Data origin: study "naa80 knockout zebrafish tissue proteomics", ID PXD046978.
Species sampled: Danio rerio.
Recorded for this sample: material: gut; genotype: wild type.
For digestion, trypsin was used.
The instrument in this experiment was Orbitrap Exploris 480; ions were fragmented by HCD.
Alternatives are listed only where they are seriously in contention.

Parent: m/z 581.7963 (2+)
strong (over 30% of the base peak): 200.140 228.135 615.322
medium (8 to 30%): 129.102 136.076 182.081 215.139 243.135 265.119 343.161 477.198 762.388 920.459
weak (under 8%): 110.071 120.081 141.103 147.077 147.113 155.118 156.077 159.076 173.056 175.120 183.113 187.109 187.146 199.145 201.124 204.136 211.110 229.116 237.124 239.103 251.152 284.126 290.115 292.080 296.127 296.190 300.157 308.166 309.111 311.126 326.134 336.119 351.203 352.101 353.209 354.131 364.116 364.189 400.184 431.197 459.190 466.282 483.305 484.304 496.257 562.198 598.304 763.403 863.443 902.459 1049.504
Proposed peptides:
1. LEGTFPNTGAR (very high)
Monoisotopic mass: 1161.5778 Da
Backbone bonds with an ion: 6 of 10
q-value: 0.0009
Protein: Protein transport protein SEC23 (sec23b, A0A8M6Z6P7)
Protein positions: 282-292
Protein's organism: Danio rerio
Measured neutral mass: 1161.578 Da
Order not shown by the fragments: P6-A10
Marked peaks: 120.081 Imm-F | 175.120 y1 | 215.139 a2 | 243.135 b2 | 300.157 b3 | 308.166 y6^2 | 598.304 y6-NH3 | 615.322 y6 | 762.388 y7 | 863.443 y8 | 902.459 y9-H2O | 920.459 y9 | 1049.504 y10